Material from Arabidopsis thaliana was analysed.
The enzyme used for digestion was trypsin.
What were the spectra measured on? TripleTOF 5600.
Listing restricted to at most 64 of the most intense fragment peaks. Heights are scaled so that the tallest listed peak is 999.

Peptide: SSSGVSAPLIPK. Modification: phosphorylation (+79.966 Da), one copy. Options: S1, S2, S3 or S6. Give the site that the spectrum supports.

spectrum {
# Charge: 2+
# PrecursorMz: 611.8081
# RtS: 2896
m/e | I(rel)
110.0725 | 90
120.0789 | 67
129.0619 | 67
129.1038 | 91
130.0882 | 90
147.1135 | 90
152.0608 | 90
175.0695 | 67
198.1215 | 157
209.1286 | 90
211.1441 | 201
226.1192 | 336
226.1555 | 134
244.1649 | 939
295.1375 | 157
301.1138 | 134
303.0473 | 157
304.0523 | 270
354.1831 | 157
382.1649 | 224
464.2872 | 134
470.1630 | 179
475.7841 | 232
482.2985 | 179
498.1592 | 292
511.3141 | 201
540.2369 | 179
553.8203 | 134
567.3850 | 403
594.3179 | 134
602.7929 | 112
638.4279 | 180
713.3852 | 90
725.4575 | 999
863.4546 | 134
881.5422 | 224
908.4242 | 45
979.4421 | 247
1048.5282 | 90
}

Judged by b2 at 175.0695 and y10 at 1048.5282, the fit is to S3 and not to S2. The assignment to S3 agrees with b2 at 175.0695 and y10 at 1048.5282, while the assignment to S1 does not. Evidence: b5 at 498.1592, y7 at 725.4575 and y9 at 881.5422. Fits S3. Does not fit S6. Answer: S3 (SSS[Phospho]GVSAPLIPK).

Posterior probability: 0.98
Peak labels: {"130.0882": "y1-NH3", "147.1135": "y1", "175.0695": "b2", "211.1441": "internal PL", "226.1555": "y2-H2O", "244.1649": "y2", "301.1138": "b4-H3PO4", "470.1630": "a5", "475.7841": "y10-H3PO4(2+)", "498.1592": "b5", "567.3850": "y5", "602.7929": "precursor-H2O(2+)", "638.4279": "y6", "725.4575": "y7", "881.5422": "y9", "979.4421": "b10", "1048.5282": "y10"}